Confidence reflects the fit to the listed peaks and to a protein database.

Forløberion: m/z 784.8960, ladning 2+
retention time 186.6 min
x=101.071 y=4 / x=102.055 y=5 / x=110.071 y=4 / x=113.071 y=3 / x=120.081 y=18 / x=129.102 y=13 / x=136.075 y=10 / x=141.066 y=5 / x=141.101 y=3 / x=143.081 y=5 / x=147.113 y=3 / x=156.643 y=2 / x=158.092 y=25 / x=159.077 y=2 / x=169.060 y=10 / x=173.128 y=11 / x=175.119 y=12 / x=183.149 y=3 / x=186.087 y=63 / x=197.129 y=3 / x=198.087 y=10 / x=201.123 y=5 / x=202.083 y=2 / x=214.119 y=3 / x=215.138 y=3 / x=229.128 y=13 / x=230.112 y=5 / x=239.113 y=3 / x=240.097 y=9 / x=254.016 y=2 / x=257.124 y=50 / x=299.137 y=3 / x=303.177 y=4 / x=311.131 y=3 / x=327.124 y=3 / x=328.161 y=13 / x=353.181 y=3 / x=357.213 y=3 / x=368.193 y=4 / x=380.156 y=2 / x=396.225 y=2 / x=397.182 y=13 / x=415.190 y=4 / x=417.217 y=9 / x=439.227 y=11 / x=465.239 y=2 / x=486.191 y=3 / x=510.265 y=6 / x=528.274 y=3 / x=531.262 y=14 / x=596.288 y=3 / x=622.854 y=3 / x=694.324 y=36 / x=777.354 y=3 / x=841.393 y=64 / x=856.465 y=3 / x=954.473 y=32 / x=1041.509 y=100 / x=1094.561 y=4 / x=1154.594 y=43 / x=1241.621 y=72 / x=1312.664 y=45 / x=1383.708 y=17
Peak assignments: y(1) +R 175.119, y(3) +GA 303.177, y(4) +N 417.217, y(5) +N 531.262, y(6) +Y 694.324, y(7) +F 841.393, y(8) +L 954.473, y(9) +S 1041.509, y(10) +L 1154.594, y(11) +S 1241.621, y(12) +A 1312.664, y(13) +A 1383.708, b(2) +NA 186.087, b(3) +A 257.124, b(4) +A 328.161, b(5) +S 415.190, b(6) +L 528.274, b(2)-NH3 169.060, b(3)-H2O 239.113, b(3)-NH3 240.097, b(4)-NH3 311.131, b(5)-H2O 397.182, b(6)-H2O 510.265, a(2) 158.092, a(3) 229.128, int AS-H2O 141.066, int AA 143.081, int AS 159.077, int SL-CO 173.128, int SL 201.123, int AAA 214.119, int AAS 230.112, F immonium 120.081, Y immonium 136.075
Sequences that fit:
1. NAAASLSLFYNNGAR (0.99)
PTMs: none
Precursor mass error: +2.0 ppm
Explained intensity: 87%
Cleavages seen: 12 of 14
Protein: Laminin subunit alpha-5 (LAMA5, O15230)
Species: Homo sapiens

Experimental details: The sample is from Homo sapiens. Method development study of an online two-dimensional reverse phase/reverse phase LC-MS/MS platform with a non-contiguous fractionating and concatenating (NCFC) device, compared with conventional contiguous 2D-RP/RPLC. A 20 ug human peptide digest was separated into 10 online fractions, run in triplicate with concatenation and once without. Sample details: fraction: 04. Proteolysis: trypsin. Fragmentation: HCD.